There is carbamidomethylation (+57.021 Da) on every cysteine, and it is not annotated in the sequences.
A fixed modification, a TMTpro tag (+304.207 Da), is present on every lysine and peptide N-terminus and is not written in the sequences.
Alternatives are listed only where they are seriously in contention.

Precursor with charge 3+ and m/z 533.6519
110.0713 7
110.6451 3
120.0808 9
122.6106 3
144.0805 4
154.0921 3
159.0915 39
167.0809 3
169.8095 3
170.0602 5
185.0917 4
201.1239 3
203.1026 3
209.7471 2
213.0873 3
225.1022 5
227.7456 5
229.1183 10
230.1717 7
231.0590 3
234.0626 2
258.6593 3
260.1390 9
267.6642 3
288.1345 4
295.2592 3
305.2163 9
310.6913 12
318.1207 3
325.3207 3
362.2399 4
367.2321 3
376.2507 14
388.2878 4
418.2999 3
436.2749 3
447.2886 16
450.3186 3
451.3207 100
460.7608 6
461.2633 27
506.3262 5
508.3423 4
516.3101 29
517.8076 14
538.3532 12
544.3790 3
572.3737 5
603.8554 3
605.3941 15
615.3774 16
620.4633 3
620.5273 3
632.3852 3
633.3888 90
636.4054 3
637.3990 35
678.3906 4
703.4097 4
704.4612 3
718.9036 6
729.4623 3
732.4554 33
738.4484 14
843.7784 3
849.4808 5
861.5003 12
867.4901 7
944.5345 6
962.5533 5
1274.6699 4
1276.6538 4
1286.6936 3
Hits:
1. AASVVETWK: very high
PTMs: only the fixed ones | Calculated monoisotopic mass: 1597.9325 Da | Precursor error: +0.9 ppm | Matched intensity: 69% | Protein match: Negative elongation factor C/D (NELFCD, Q8IXH7) | Position in protein: 363-371 | Protein's organism: Homo sapiens | Observed mass: 1597.934 Da | Order taken from the database: S3-V4
Fragment assignments:
159.0915	immonium W
201.1239	int. VE-CO
229.1183	int. VE
260.1390	int. TW-CO
288.1345	int. TW
305.2163	cleaved tag
310.6913	y2-NH3++
376.2507	b1
447.2886	b2
451.3207	y1
506.3262	a3
516.3101	b3-H2O
605.3941	a4
615.3774	b4-H2O
633.3888	b4
637.3990	y2
704.4612	a5
732.4554	b5
738.4484	y3
849.4808	y4-H2O
861.5003	b6
867.4901	y4
944.5345	b7-H2O
962.5533	b7

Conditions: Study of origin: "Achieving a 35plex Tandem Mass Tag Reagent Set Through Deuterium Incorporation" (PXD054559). The sample was prepared from Homo sapiens. Recorded for this sample: material: cells. The protease used was trypsin. The data were collected using HCD fragmentation.